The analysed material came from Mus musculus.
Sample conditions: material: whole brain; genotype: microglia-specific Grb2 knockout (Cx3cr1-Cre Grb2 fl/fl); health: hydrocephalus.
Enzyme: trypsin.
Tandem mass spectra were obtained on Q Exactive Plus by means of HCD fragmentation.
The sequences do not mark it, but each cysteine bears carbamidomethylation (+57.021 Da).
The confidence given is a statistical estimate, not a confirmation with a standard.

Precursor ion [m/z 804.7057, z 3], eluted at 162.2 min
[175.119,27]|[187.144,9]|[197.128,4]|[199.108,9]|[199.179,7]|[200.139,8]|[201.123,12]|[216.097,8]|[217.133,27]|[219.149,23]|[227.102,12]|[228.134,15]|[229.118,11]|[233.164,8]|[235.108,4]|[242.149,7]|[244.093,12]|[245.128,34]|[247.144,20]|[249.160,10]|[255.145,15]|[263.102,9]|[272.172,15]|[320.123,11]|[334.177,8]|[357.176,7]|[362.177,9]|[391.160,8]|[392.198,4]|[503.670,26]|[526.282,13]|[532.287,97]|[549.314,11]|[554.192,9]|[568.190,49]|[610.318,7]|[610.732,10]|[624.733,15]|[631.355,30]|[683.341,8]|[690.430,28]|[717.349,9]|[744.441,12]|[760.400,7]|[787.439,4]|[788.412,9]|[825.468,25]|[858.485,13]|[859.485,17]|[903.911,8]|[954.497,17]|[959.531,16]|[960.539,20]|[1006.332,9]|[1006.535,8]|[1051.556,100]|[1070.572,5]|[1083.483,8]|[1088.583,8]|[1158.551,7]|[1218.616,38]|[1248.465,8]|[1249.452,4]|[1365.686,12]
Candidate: VFIMDSCDELIPEYLNFIR with a potassium ion in place of a proton (+37.956 Da) (unlocalised) (highly likely, 90%)
From protein: Heat shock protein HSP 90-beta (Hsp90ab1, P11499)
Organism: Mus musculus
Precursor neutral mass: 2411.095 Da
Peak annotations:
[175.119,27] = y1|[187.144,9] = none|[197.128,4] = none|[199.108,9] = none|[199.179,7] = none|[200.139,8] = none|[201.123,12] = none|[216.097,8] = none|[217.133,27] = none|[219.149,23] = a2|[227.102,12] = none|[228.134,15] = none|[229.118,11] = none|[233.164,8] = none|[235.108,4] = none|[242.149,7] = none|[244.093,12] = none|[245.128,34] = none|[247.144,20] = b2|[249.160,10] = none|[255.145,15] = none|[263.102,9] = none|[272.172,15] = none|[320.123,11] = none|[334.177,8] = none|[357.176,7] = none|[362.177,9] = none|[391.160,8] = none|[392.198,4] = internal-FIM|[503.670,26] = none|[526.282,13] = y8++|[532.287,97] = y4-NH3|[549.314,11] = y4|[554.192,9] = none|[568.190,49] = none|[610.318,7] = none|[610.732,10] = none|[624.733,15] = none|[631.355,30] = none|[683.341,8] = none|[690.430,28] = none|[717.349,9] = none|[744.441,12] = none|[760.400,7] = none|[787.439,4] = none|[788.412,9] = none|[825.468,25] = y6|[858.485,13] = none|[859.485,17] = none|[903.911,8] = y14++|[954.497,17] = y7|[959.531,16] = none|[960.539,20] = none|[1006.332,9] = b8|[1006.535,8] = none|[1051.556,100] = y8|[1070.572,5] = none|[1083.483,8] = y17++|[1088.583,8] = none|[1158.551,7] = none|[1218.616,38] = none|[1248.465,8] = b10|[1249.452,4] = none|[1365.686,12] = none